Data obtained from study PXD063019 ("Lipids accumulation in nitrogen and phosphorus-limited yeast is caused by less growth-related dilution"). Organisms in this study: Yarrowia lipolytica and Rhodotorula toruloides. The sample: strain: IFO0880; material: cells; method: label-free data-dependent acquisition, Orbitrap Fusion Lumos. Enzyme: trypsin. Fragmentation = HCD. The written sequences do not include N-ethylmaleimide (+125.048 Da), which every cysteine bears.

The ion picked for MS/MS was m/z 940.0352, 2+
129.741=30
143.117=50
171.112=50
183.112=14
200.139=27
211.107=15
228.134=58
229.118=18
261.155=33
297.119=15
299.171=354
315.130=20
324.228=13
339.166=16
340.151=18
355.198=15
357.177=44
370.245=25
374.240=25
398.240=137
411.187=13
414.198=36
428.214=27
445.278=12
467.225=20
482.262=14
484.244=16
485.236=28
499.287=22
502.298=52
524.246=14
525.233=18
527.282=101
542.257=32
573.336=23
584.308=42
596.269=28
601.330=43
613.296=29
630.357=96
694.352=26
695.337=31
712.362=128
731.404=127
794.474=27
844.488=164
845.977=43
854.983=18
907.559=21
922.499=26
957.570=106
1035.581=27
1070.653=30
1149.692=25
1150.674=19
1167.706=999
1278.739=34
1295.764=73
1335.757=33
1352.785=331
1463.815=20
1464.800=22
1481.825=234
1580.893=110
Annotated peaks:
261.155  y2 +NK
374.240  y3 +L
445.278  y4 +A
502.298  y5 +G
573.336  y6 +A
630.357  y7 +G
731.404  y8 +T
844.488  y9 +L
957.570  y10 +I
1070.653  y11 +I
1167.706  y12 +P
1295.764  y13 +Q
1352.785  y14 +G
1481.825  y15 +E
1580.893  y16 +V
854.983  y17^2 +Q
171.112  b2 +AV
299.171  b3 +Q
398.240  b4 +V
527.282  b5 +E
584.308  b6 +G
712.362  b7 +Q
922.499  b9 +PI
1035.581  b10 +I
1149.692  y12-18
1150.674  y12-17
1278.739  y13-17
1335.757  y14-17
1463.815  y15-18
1464.800  y15-17
845.977  y17-18^2
694.352  b7-18
695.337  b7-17
143.117  a2
370.245  a4
499.287  a5
200.139  int(VQ-28)
211.107  int(VE-18)
228.134  int(VQ)
229.118  int(VE)
297.119  int(EGQ-18)
315.130  int(EGQ)
324.228  int(PII)
339.166  int(QVE-18)
357.177  int(QVE)
414.198  int(QVEG)
Proposed sequence: AVQVEGQPIILTGAGALNK
Confidence in the match: 0.99
Other contenders: n/a
PTMs: none; Formula: C83H143N23O26; Mass error: -0.9 ppm; Explained intensity: 91%; Backbone bonds with an ion: 16 of 18; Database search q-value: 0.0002; Order not fixed by the main ion series: A1-V2, N18-K19